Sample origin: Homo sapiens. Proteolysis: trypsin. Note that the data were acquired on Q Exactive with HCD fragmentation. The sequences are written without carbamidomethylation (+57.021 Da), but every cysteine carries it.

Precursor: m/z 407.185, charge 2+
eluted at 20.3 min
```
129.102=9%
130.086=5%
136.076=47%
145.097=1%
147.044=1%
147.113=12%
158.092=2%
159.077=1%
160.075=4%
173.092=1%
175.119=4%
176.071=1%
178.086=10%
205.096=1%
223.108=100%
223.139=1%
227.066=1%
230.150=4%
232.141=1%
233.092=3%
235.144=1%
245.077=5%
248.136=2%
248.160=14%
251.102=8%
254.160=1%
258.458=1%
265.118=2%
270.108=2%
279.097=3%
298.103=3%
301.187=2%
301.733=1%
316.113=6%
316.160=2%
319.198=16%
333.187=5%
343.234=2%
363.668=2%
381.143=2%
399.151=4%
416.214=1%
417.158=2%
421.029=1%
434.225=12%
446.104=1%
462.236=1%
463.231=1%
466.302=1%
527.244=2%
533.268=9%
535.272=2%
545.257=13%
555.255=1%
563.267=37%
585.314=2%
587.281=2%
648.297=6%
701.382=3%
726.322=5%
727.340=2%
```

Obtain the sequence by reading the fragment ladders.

Taking the precursor at m/z 407.185 with its charge of 2+, we get a neutral mass of 812.355 Da.

Here is the y series, read from the C-terminus and starting from water plus a proton (19.018):
y1 147.113: +128.095 = K
y2 248.160: +101.047 = T
y3 319.198: +71.038 = A
y4 434.225: +115.027 = D
y5 563.267: +129.042 = E
From the last y ion up to MH+: 250.10 = a gap (could be S + Y, in either order)

These steps get as far as [gap 250.10]EDATK, leaving the gaps open.

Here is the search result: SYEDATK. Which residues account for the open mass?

SY weighs 250.095, for the gap of 250.10.
The peptide's calculated mass is 812.355 Da.

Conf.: very strong
Peak annotations: 223.108 (a2), 136.076 (immonium Y), 563.267 (y5), 319.198 (y3), 248.160 (y2), 545.257 (y5-H2O), 147.113 (y1), 434.225 (y4), 129.102 (y1-H2O), 251.102 (b2), 316.113 (internal EDA), 130.086 (y1-NH3), 245.077 (internal ED), 230.150 (y2-H2O), 233.092 (b2-H2O), 298.103 (internal EDA-H2O), 301.187 (y3-H2O), 363.668 (y6(2+)), 173.092 (internal AT), 227.066 (internal ED-H2O), 145.097 (internal AT-CO), 416.214 (y4-H2O)